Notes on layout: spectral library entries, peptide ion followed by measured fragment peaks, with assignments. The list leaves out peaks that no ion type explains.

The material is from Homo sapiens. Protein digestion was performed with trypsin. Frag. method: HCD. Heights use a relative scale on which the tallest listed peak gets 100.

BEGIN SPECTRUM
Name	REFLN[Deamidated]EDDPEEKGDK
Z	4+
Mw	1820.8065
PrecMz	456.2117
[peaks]
mz:120.082 int:16 imm(F)
mz:129.103 int:17 y1-H2O
mz:147.114 int:6 y1
mz:217.083 int:19 int N[Deamidated]E-CO
mz:227.104 int:8 int PE
mz:245.078 int:17 int N[Deamidated]E
mz:286.153 int:24 b2
mz:319.163 int:8 y3
mz:342.097 int:6 int N[Deamidated]ED-H2O
mz:356.149 int:6 int PEE
mz:360.106 int:7 int N[Deamidated]ED
mz:401.704 int:50 y7²⁺
mz:405.228 int:38 a3
mz:433.223 int:100 b3
mz:459.219 int:10 y8²⁺
mz:475.134 int:9 int N[Deamidated]EDD
mz:516.732 int:14 y9²⁺
mz:518.312 int:12 a4
mz:546.307 int:24 b4
mz:572.247 int:10 y10-H2O²⁺
mz:576.302 int:7 y5
mz:581.253 int:8 y10²⁺
mz:629.762 int:5 y11-H2O²⁺
mz:638.766 int:20 y11²⁺
mz:656.298 int:8 int PEEKGD
mz:661.335 int:14 b5
mz:705.345 int:8 y6
mz:784.389 int:5 y7-H2O
mz:802.401 int:40 y7
mz:917.428 int:6 y8
mz:1032.455 int:9 y9
END SPECTRUM
Posterior probability: 99%

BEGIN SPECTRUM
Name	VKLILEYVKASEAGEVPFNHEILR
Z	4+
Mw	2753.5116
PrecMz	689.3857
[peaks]
mz:136.076 int:9 imm(Y)
mz:175.119 int:10 y1
mz:199.181 int:18 int LI-CO
mz:227.176 int:17 int LI
mz:228.171 int:25 b2
mz:243.134 int:8 int LE
mz:323.244 int:7 b3-H2O
mz:341.255 int:13 b3
mz:401.287 int:7 y3
mz:406.198 int:7 int LEY
mz:504.770 int:6 y8-NH3²⁺
mz:505.267 int:7 int LEYV
mz:513.281 int:75 y8²⁺
mz:530.331 int:12 y4
mz:562.814 int:17 y9²⁺
mz:667.389 int:13 y5
mz:767.736 int:11 y20³⁺
mz:781.433 int:12 y6
mz:799.400 int:6 y14²⁺
mz:805.431 int:10 y21³⁺
mz:815.957 int:7 b15²⁺
mz:834.919 int:10 y15²⁺
mz:843.123 int:14 y22³⁺
mz:859.533 int:6 b7
mz:898.968 int:9 y16²⁺
mz:928.500 int:11 y7
mz:958.602 int:6 b8
mz:1008.528 int:7 y8-NH3
mz:1025.554 int:100 y8
mz:1124.627 int:7 y9
END SPECTRUM
Posterior probability: 99%

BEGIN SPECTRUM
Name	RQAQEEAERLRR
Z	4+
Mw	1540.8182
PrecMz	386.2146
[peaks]
mz:101.072 int:28 imm(Q)
mz:102.056 int:40 imm(E)
mz:112.088 int:25 imm(R-NH3)
mz:157.109 int:33 y1-H2O
mz:175.120 int:78 y1
mz:200.808 int:23 y4³⁺
mz:267.501 int:41 y6³⁺
mz:285.168 int:93 b2
mz:310.515 int:31 y7³⁺
mz:328.211 int:40 a3
mz:356.206 int:71 b3
mz:381.957 int:93 precursor-NH3⁴⁺
mz:382.208 int:100 precursor-NH3⁴⁺ M+1
mz:392.236 int:29 y6-NH3²⁺
mz:400.749 int:41 y6²⁺
mz:456.265 int:35 y7-H2O²⁺
mz:456.760 int:29 y7-NH3²⁺
mz:465.270 int:43 y7²⁺
mz:484.268 int:31 b4
mz:520.787 int:26 y8-H2O²⁺
mz:521.282 int:32 y8-NH3²⁺
mz:529.791 int:48 y8²⁺
mz:585.307 int:28 y9-NH3²⁺
END SPECTRUM
Posterior probability: 99%

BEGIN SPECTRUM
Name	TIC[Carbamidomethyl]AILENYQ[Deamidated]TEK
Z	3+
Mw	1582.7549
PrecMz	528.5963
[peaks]
mz:102.056 int:61 imm(E)
mz:129.103 int:61 y1-H2O
mz:130.087 int:40 y1-NH3
mz:133.044 int:33 imm(C(cam))
mz:136.076 int:94 imm(Y)
mz:147.114 int:56 y1
mz:187.145 int:100 a2
mz:215.140 int:47 b2
mz:345.161 int:51 int IC[Carbamidomethyl]A
mz:375.168 int:28 b3
mz:377.206 int:60 y3
mz:428.200 int:37 b4-H2O
mz:446.212 int:47 b4
mz:506.247 int:38 y4
mz:541.284 int:27 b5-H2O
mz:669.310 int:33 y5
mz:783.355 int:45 y6
mz:912.391 int:37 y7
END SPECTRUM
Posterior probability: 99%